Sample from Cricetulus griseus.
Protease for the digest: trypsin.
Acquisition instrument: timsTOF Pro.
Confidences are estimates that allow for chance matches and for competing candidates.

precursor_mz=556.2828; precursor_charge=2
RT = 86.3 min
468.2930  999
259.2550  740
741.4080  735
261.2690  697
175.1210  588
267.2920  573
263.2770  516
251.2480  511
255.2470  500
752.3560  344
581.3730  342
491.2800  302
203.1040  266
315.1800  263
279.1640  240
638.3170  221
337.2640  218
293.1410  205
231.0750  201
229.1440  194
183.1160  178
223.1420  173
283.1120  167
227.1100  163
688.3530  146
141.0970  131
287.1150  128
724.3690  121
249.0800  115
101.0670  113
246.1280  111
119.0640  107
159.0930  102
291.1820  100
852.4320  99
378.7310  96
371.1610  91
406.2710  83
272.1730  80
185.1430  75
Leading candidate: [Acetyl]-AEQC[Carbamidomethyl]LPVPR
How sure: firm, 99%
Mods: acetylation on the N-terminus and carbamidomethylation on C4
Molecular formula: C47H78N14O15S
Share of listed intensity explained: 28%
Bonds covered: 5 of 8
Protein: tRNA wybutosine-synthesizing protein 5 isoform X3 (Tyw5, A0A9J7F7U3)
Location: 2-10
Taxon: Cricetulus griseus
Order not fixed by the main ion series: A1-Q3, P6-V7
Peak labels:
468.2930  999 "y4"
259.2550  740 "unassigned"
741.4080  735 "y6"
261.2690  697 "unassigned"
175.1210  588 "y1"
267.2920  573 "unassigned"
263.2770  516 "unassigned"
251.2480  511 "unassigned"
255.2470  500 "unassigned"
752.3560  344 "unassigned"
581.3730  342 "y5"
491.2800  302 "unassigned"
203.1040  266 "unassigned"
315.1800  263 "unassigned"
279.1640  240 "unassigned"
638.3170  221 "unassigned"
337.2640  218 "unassigned"
293.1410  205 "unassigned"
231.0750  201 "unassigned"
229.1440  194 "unassigned"
183.1160  178 "unassigned"
223.1420  173 "unassigned"
283.1120  167 "unassigned"
227.1100  163 "unassigned"
688.3530  146 "unassigned"
141.0970  131 "unassigned"
287.1150  128 "unassigned"
724.3690  121 "y6-NH3"
249.0800  115 "unassigned"
101.0670  113 "unassigned"
246.1280  111 "unassigned"
119.0640  107 "unassigned"
159.0930  102 "unassigned"
291.1820  100 "unassigned"
852.4320  99 "y7-NH3"
378.7310  96 "unassigned"
371.1610  91 "b3"
406.2710  83 "unassigned"
272.1730  80 "y2"
185.1430  75 "unassigned"